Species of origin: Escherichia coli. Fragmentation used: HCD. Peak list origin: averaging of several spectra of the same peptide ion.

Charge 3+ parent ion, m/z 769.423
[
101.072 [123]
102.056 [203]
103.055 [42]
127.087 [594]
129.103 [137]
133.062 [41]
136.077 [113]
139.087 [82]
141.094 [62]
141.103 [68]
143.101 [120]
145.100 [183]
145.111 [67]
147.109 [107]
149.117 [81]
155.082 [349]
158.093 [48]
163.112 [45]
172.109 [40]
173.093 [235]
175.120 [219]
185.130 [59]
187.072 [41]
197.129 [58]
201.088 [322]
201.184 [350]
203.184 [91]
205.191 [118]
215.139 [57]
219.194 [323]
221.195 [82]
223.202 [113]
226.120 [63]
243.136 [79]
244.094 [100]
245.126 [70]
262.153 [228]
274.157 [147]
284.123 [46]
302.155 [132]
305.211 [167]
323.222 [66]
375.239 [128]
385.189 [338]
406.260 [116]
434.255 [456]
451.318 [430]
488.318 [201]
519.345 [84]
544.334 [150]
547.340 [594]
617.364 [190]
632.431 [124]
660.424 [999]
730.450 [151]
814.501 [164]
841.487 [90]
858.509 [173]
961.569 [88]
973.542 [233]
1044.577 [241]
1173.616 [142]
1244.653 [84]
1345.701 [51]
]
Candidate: (+304.21)-ELLPGFTAEADQLELLSR
Certainty: 99%
Formula: C96[13C]7H168N25[15N]O33
Calculated mass: 2305.2472 Da
Backbone bonds with an ion: 16 of 17
Protein match: Probable ketoamine kinase YniA (yniA, P77739)
Fragment matches: imm. Q 101.072, imm. E 102.056, int(PG-CO) 127.087, int(TA-CO) 145.100, int(PG) 155.082, y1-NH3+ 158.093, int(TA) 173.093, y1+ 175.120, int(AD) 187.072, int(AE) 201.088, int(LE-CO) 215.139, int(LE) 243.136, int(DQ) 244.094, y2-NH3+ 245.126, y2+ 262.153, int(PGF) 302.155, whole tag 305.211, y3+ 375.239, a1+ 406.260, b1+ 434.255, y4+ 488.318, a2+ 519.345, b2+ 547.340, y5+ 617.364, a3+ 632.431, b3+ 660.424, y6+ 730.450, b5+ 814.501, y7-NH3+ 841.487, y7+ 858.509, b6+ 961.569, y8+ 973.542, y9+ 1044.577, y10+ 1173.616, y11+ 1244.653, y12+ 1345.701